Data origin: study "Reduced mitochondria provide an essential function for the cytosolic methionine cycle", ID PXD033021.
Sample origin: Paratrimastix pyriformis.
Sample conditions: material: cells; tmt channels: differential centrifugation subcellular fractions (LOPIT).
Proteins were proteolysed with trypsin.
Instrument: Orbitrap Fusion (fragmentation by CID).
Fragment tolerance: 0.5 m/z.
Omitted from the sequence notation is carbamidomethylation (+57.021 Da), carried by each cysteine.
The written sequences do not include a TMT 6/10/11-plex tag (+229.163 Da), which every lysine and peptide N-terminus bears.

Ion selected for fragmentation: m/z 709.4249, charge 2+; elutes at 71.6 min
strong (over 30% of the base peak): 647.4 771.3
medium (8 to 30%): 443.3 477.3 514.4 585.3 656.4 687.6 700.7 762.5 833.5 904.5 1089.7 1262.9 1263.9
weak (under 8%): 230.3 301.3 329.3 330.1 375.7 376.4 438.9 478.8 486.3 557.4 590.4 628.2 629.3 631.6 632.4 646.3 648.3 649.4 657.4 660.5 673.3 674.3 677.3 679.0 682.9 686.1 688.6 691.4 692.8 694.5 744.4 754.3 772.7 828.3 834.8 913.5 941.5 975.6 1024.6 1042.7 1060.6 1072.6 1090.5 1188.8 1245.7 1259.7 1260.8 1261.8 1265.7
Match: VNAAAN[Deamidated]GITK
Confidence: 99%
Alternative assignments: -
Monoisotopic mass: 1416.8342 Da
Mass error: +0.7 ppm
Bonds covered: 9 of 9
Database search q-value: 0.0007
Species: Paratrimastix pyriformis
Neutral mass: 1416.835 Da
Residues the ladder does not order: none
Marked peaks: a1 301.3 | b1 329.3 | y1 376.4 | b2 443.3 | y2 477.3 | a3 486.3 | b3 514.4 | a4 557.4 | b4 585.3 | y3 590.4 | y4 647.4 | y4 isotope 648.3 | b5 656.4 | b5 isotope 657.4 | parent-H2O++ 700.7 | y5-H2O 744.4 | y5 762.5 | b6 771.3 | y6 833.5 | y7 904.5 | b8 941.5 | y8 975.6 | b9-H2O 1024.6 | b9 1042.7 | y9-NH3 1072.6 | y9 1089.7